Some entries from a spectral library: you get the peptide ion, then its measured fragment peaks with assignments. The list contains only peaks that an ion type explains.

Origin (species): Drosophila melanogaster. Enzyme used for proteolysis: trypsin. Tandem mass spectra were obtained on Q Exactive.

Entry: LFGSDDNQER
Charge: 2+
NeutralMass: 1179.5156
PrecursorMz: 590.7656
m_z: [84.04, 86.10, 101.07, 112.09, 120.08, 175.12, 205.10, 233.16, 261.16, 304.16, 534.22, 546.26, 661.29, 863.35, 902.36, 903.34, 920.37, 1067.44]
i: [3.1, 73.0, 7.4, 1.8, 65.5, 18.3, 6.3, 74.9, 12.4, 2.6, 3.4, 18.6, 14.6, 14.4, 5.4, 3.2, 100.0, 16.8]
assignment: ["E-H2O immonium", "L/I immonium", "Q immonium", "R-NH3 immonium", "F immonium", "y1", "internal-FG", "a2", "b2", "y2", "y9^2", "y4", "y5", "y7", "y8-H2O", "y8-NH3", "y8", "y9"]
Confidence in the match: 99%

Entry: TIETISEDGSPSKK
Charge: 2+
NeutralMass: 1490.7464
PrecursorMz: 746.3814
m_z: [129.10, 147.11, 187.14, 215.14, 313.19, 326.17, 344.18, 427.22, 445.23, 459.29, 524.27, 603.35, 630.31, 639.32, 718.37, 847.41, 934.45, 1047.53, 1148.58, 1259.61, 1277.62]
i: [18.2, 9.7, 100.0, 48.3, 15.1, 6.0, 9.0, 22.5, 6.4, 23.6, 5.7, 18.4, 16.9, 6.0, 5.8, 15.7, 91.5, 25.7, 28.7, 14.6, 55.8]
assignment: ["y1-H2O", "y1", "a2", "b2", "internal-PSK", "b3-H2O", "b3", "b4-H2O", "b4", "y4", "y10^2", "y6", "y12-H2O^2", "y12^2", "y7", "y8", "y9", "y10", "y11", "y12-H2O", "y12"]
Confidence in the match: 99%

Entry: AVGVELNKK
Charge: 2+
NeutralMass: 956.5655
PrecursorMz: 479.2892
m_z: [72.08, 84.04, 84.08, 86.10, 101.11, 129.10, 130.09, 143.12, 147.11, 157.10, 171.11, 228.13, 243.15, 275.21, 286.14, 299.21, 327.20, 357.18, 365.72, 372.23, 389.25, 394.24, 443.77, 502.33, 613.37, 631.38, 730.44, 770.44, 787.47]
i: [42.3, 1.2, 13.1, 14.6, 1.2, 30.5, 3.0, 100.0, 6.0, 7.3, 28.9, 12.1, 5.9, 5.3, 5.4, 6.0, 1.4, 1.2, 13.2, 1.2, 5.5, 18.0, 11.7, 7.5, 1.3, 15.7, 3.3, 2.4, 41.1]
assignment: ["V immonium", "E-H2O immonium", "K-NH3 immonium", "L/I immonium", "K immonium", "y1-H2O", "y1-NH3", "a2", "y1", "internal-VG", "b2", "b3", "internal-NK", "y2", "internal-GVE", "a4", "b4", "internal-ELN", "y6^2", "y3-NH3", "y3", "y7^2", "y8^2", "y4", "y5-H2O", "y5", "y6", "y7-NH3", "y7"]
Confidence in the match: 99%

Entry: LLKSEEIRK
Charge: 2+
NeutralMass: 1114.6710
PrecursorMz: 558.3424
m_z: [84.04, 84.08, 86.10, 101.11, 102.06, 112.09, 129.10, 130.09, 147.11, 199.18, 216.13, 227.18, 242.19, 381.21, 416.30, 436.25, 436.75, 442.30, 445.26, 485.29, 492.80, 493.29, 501.80, 545.34, 549.34, 674.38, 743.40, 744.40, 761.42, 889.51, 1002.59]
i: [3.4, 28.7, 75.0, 1.4, 6.1, 1.4, 100.0, 3.9, 6.1, 47.4, 1.6, 11.7, 9.4, 8.9, 8.8, 3.9, 10.4, 4.7, 60.3, 3.4, 1.6, 1.9, 24.4, 8.2, 5.1, 15.5, 5.5, 4.0, 93.5, 46.5, 2.1]
assignment: ["E-H2O immonium", "K-NH3 immonium", "L/I immonium", "K immonium", "E immonium", "R-NH3 immonium", "y1-H2O", "y1-NH3", "y1", "a2", "internal-KS", "b2", "internal-LK", "y6^2", "y3", "y7-H2O^2", "y7-NH3^2", "b4", "y7^2", "b8^2", "y8-H2O^2", "y8-H2O^2 M+1", "y8^2", "y4", "precursor-H2O^2", "y5", "y6-H2O", "y6-NH3", "y6", "y7", "y8"]
Confidence in the match: 99%

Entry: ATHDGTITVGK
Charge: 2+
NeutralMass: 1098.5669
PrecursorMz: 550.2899
m_z: [84.08, 86.10, 101.11, 110.07, 129.10, 130.09, 145.10, 147.11, 173.09, 186.12, 187.11, 204.13, 292.14, 303.20, 310.15, 354.14, 404.25, 425.18, 455.24, 464.25, 505.77, 514.77, 541.28, 583.25, 675.40, 678.32, 696.33, 779.37, 790.43, 797.38, 878.43, 927.49]
i: [36.0, 13.3, 3.1, 44.2, 51.6, 14.0, 10.1, 27.5, 6.7, 15.7, 2.5, 62.0, 7.5, 21.4, 9.6, 3.1, 20.1, 10.7, 7.3, 100.0, 2.2, 15.3, 12.3, 8.8, 19.3, 3.5, 7.2, 15.3, 40.6, 10.3, 6.4, 8.3]
assignment: ["K-NH3 immonium", "L/I immonium", "K immonium", "H immonium", "y1-H2O", "y1-NH3", "a2", "y1", "b2", "y2-H2O", "y2-NH3", "y2", "b3-H2O", "y3", "b3", "internal-THD", "y4", "b4", "y9-H2O^2", "y9^2", "y10-H2O^2", "y10^2", "precursor-H2O^2", "b6", "y7", "b7-H2O", "b7", "b8-H2O", "y8", "b8", "b9-H2O", "y9"]
Confidence in the match: 99%